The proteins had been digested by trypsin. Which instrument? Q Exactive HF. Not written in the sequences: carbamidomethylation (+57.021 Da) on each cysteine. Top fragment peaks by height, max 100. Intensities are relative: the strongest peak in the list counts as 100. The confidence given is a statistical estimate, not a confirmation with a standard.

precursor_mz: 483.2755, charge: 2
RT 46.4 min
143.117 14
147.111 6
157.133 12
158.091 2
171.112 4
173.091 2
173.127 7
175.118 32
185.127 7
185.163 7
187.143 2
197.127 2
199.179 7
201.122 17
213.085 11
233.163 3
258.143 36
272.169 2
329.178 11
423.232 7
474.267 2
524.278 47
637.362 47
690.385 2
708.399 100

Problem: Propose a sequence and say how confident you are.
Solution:
1) SGIALTFTR | secure, 99%

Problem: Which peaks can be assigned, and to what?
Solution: 175.118 is y1, 423.232 is y3, 524.278 is y4, 637.362 is y5, 708.399 is y6, 258.143 is b3, 329.178 is b4, 158.091 is y1-NH3, 474.267 is prec-H2O++, 143.117 is int. GI-CO, 157.133 is int. IA-CO, 171.112 is int. GI, 185.127 is int. IA

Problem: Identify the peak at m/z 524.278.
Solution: The peak at m/z 524.278 is y4: the last 4 residues (TFTR), charge 1+.

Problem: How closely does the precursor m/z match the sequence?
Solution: Against the calculated m/z of 483.2744, the error is +2.3 ppm.